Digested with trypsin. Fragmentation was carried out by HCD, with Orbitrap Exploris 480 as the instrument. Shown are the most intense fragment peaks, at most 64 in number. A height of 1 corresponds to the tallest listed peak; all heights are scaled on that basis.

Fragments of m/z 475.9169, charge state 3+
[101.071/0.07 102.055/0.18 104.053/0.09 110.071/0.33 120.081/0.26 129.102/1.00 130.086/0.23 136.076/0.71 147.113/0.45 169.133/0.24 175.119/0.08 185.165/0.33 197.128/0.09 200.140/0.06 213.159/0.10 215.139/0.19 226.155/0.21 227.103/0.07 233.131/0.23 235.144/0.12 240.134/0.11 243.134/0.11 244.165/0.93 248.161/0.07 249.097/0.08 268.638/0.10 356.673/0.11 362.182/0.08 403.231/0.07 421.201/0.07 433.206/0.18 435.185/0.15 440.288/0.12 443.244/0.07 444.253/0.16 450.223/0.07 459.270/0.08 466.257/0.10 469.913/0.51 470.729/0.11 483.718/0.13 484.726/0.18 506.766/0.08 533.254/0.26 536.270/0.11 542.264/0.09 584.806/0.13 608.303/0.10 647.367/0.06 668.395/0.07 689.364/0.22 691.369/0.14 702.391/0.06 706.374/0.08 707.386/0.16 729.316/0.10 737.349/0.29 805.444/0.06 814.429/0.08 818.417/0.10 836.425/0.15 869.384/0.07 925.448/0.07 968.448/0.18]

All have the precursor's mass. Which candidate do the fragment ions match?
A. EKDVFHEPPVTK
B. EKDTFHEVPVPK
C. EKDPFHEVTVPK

Candidate B, EKDTFHEVPVPK.

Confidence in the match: high, 99%
Peak identities: {"129.102": "y1-H2O", "244.165": "y2", "469.913": "p-H2O 3+", "147.113": "y1", "110.071": "immonium H", "120.081": "immonium F", "533.254": "b9-H2O 2+", "130.086": "y1-NH3", "226.155": "y2-H2O", "968.448": "b8-H2O", "484.726": "b8-H2O 2+", "102.055": "a1", "435.185": "b7-H2O 2+", "584.806": "y10 2+", "440.288": "y4", "240.134": "b2-H2O", "542.264": "b9 2+", "403.231": "y7 2+", "668.395": "y6", "869.384": "b7-H2O", "805.444": "y7"}